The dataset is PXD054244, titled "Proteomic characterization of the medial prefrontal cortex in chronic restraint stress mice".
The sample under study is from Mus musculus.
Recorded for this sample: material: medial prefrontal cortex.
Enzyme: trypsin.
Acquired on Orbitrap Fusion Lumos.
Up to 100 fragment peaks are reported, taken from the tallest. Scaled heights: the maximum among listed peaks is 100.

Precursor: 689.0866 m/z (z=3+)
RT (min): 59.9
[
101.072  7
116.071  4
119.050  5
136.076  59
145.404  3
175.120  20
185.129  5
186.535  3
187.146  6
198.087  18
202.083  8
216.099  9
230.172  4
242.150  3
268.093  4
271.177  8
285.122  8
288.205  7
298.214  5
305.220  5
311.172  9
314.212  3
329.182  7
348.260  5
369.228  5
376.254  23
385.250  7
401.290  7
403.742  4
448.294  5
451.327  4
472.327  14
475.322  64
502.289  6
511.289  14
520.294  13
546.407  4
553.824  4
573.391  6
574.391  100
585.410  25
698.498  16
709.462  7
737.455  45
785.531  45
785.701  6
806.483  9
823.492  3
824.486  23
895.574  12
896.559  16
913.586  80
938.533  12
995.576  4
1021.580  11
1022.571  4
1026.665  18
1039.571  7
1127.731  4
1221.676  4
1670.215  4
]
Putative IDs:
- [+304.2071]-AVVYSNTIQSIIAIIR 99%
Precursor error: +5.4 ppm
Share of listed intensity explained: 84%
Bond coverage: 15 of 15
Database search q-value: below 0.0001
Neutral mass: 2064.238 Da
Fragment annotation: 101.07: imm Q, 136.08: imm Y, 175.12: y1, 185.13: internal-IA, 198.09: internal-NT-H2O, 202.08: internal-SN, 216.10: internal-NT, 242.15: internal-IQ, 271.18: y2-NH3, 288.21: y2, 298.21: internal-IIA, 311.17: internal-NTI-H2O, 314.21: internal-SII, 329.18: internal-NTI, 348.26: a1, 376.25: b1, 401.29: y3, 448.29: y8-H2O^2+, 472.33: y4, 475.32: b2, 574.39: b3, 585.41: y5, 698.50: y6, 709.46: a4, 737.46: b4, 785.53: y7, 806.48: b5-H2O, 824.49: b5, 895.57: y8-H2O, 896.56: y8-NH3, 913.59: y8, 938.53: b6, 1021.58: b7-H2O, 1026.67: y9, 1039.57: b7, 1127.73: y10